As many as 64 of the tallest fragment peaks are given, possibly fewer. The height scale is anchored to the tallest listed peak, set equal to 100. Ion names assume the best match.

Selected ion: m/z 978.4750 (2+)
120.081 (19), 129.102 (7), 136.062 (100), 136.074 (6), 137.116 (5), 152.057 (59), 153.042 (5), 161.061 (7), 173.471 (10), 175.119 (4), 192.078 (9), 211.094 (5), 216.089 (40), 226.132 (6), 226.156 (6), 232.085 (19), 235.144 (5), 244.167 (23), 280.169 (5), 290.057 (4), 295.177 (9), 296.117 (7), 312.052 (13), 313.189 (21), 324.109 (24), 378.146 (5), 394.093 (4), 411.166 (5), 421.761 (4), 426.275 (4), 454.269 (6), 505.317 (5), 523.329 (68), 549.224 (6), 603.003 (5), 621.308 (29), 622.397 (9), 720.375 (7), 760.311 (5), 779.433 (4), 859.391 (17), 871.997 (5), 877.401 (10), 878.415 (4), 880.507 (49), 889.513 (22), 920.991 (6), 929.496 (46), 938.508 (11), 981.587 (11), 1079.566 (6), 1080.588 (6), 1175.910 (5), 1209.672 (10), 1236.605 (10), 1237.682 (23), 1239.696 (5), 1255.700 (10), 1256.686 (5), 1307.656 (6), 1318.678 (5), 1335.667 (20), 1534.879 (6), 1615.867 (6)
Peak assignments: y2 = 244.167; y3 = 411.166; y5 = 621.308; y6 = 720.375; y9 = 1079.566; b2 = 324.109; b4 = 549.224; b7 = 877.401; b10 = 1236.605; b11 = 1335.667; y1-H2O = 129.102; y2-H2O = 226.156; y3-H3PO4 = 313.189; y4-H3PO4 = 426.275; y5-H3PO4 = 523.329; y6-H3PO4 = 622.397; y9-H3PO4 = 981.587; y14-H3PO4 = 1534.879; b2-H3PO4 = 226.132; b6-H2O = 760.311; b7-H3PO4 = 779.433; b7-H2O = 859.391; b11-H3PO4 = 1237.682; a2 = 296.117; a11 = 1307.656; parent-H3PO4++ = 929.496; internal PLS[Phospho] = 378.146; imm. Y = 136.074; b7 isotope = 878.415
Matches:
- RS[Phospho]PQQTVPYVVPLS[Phospho]PK - 99%
Molecular formula: C82H136N22O29P2 | Intensity explained: 45% | Cleavages seen: 7 of 15 | Source protein: Sex comb on midleg-like protein 2 (SCML2, Q9UQR0) | Position in protein: 498-513 | Species: Homo sapiens | Order not fixed by the main ion series: R1-S2, P3-Q4, Q5-V7, P8-V10, P12-L13, P15-K16

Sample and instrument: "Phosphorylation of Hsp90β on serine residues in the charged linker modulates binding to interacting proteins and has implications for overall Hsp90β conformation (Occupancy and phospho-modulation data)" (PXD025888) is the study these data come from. Source species: Homo sapiens. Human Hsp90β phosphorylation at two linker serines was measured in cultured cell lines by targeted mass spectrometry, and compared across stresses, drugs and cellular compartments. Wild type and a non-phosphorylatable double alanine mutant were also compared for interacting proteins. Measurements were performed with Orbitrap Fusion as the instrument.